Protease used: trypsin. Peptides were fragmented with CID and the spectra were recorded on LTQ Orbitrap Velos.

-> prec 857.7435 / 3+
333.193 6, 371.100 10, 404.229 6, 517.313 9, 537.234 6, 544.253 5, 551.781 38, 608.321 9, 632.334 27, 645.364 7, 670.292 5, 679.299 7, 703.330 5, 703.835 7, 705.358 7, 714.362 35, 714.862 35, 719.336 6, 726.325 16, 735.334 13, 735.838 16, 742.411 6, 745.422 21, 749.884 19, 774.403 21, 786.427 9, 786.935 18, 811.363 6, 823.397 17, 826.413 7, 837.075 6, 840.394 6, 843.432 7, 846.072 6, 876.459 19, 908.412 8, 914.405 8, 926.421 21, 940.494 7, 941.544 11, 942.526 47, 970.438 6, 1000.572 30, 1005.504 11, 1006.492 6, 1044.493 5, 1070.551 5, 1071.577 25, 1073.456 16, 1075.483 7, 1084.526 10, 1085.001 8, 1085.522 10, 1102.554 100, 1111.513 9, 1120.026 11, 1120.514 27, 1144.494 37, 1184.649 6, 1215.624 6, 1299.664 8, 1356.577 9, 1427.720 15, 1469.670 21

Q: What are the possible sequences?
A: DFYKN[Deamidated]GTVM[Oxidation]APDLPEMLDLAGTR
P(correct): 0.90

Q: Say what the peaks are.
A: [(333.19, "y(3)"), (404.23, "y(4)"), (517.31, "y(5)"), (632.33, "y(6)"), (745.42, "y(7)"), (876.46, "y(8)"), (1005.50, "y(9)"), (1102.55, "y(10)"), (551.78, "y(10) 2+"), (1215.62, "y(11)"), (608.32, "y(11) 2+"), (1427.72, "y(13)"), (714.36, "y(13) 2+"), (749.88, "y(14) 2+"), (823.40, "y(15) 2+"), (926.42, "b(8)"), (1073.46, "b(9)"), (537.23, "b(9) 2+"), (1144.49, "b(10)"), (1356.58, "b(12)"), (1469.67, "b(13)"), (735.33, "b(13) 2+"), (970.44, "b(17) 2+"), (1120.03, "b(20) 2+"), (1084.53, "y(10)-H2O"), (1085.52, "y(10)-NH3"), (705.36, "y(13)-H2O 2+"), (908.41, "b(8)-H2O"), (726.33, "b(13)-H2O 2+"), (1075.48, "b(19)-H2O 2+"), (1111.51, "b(20)-NH3 2+"), (714.86, "y(13) 2+ isotope"), (735.84, "b(13) 2+ isotope")]

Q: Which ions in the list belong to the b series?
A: b8, b9, b10, b12, b13, b17 and b20.

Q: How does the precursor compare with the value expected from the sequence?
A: Calculated m/z 857.7417 implies an error of +2.1 ppm.